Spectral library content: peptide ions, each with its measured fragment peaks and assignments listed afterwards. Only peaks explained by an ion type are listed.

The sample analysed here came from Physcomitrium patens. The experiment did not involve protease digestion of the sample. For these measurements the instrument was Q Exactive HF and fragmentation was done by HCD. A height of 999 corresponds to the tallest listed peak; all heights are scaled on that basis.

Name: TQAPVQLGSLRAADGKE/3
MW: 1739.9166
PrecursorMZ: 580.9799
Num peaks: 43
141.102 27 int(AP-CO)
148.060 45 y1
169.097 44 int(AP)
169.133 74 int(PV-CO)
186.124 43 int(GK)
197.129 63 int(PV)
202.119 42 a2
212.103 68 b2-H2O
213.087 35 b2-NH3
228.134 23 int(VQ)
230.114 819 b2
268.166 29 int(APV)
276.156 34 y2
283.141 43 b3-H2O
284.124 24 b3-NH3
301.151 284 b3
325.187 165 int(PVQ)
333.177 157 y3
396.224 52 int(QAPV)
438.271 38 int(PVQL)
448.204 31 y4
480.932 100 y14+++
502.263 62 y10++
504.611 59 y15+++
558.804 62 y11++
613.830 50 y12-H2O++
614.323 70 y12-NH3++
622.834 172 y12++
647.369 76 b13++
672.366 110 y13++
711.889 68 y14-H2O++
720.895 999 y14++
747.406 69 y15-H2O++
756.413 956 y15++
811.929 66 y16-NH3++
859.464 19 y8
946.495 50 y9
1003.516 250 y10
1098.600 24 y11-H2O
1116.600 171 y11
1227.633 28 y12-NH3
1244.659 122 y12
1343.725 48 y13
How sure: almost certain

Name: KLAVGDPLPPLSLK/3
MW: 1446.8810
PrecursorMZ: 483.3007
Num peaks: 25
129.102 31 y1-H2O
147.113 17 y1
183.149 43 int(PL-CO)
211.144 19 int(PL)
279.187 10 y5++
298.177 13 int(PLS)
308.197 20 int(PLP)
313.224 12 b3
327.713 348 y6++
341.201 78 b7++
343.162 18 int(AVGD)
347.229 36 y3
395.229 38 int(PPLS)
412.293 26 b4
460.314 15 y4
469.314 51 b5
508.313 47 int(PPLSL)
557.366 208 y5
566.330 148 b6-H2O
584.341 579 b6
636.408 59 y6-H2O
654.419 999 y6
681.393 204 b7
766.482 23 a8
794.477 120 b8
How sure: almost certain

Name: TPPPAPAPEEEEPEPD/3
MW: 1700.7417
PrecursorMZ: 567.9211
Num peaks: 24
171.113 57 a2
199.108 170 b2
213.087 46 y2-H2O
231.098 999 y2
266.150 30 int(PPA)
296.160 27 b3
356.147 71 int(PEE)
363.204 34 int(PPPA)
434.240 63 int(PPAPA)
439.184 35 y4-H2O
446.237 36 b5-H2O
457.192 41 y4
464.250 98 b5
485.188 32 int(PEEE)
531.293 24 int(PPPAPA)
614.231 91 int(PEEEE)
614.330 74 b7-H2O
632.341 210 b7
858.435 67 b9
987.478 107 b10
1116.524 74 b11
1227.556 36 b12-H2O
1228.549 41 b12-H2O isotope
1245.562 221 b12
How sure: almost certain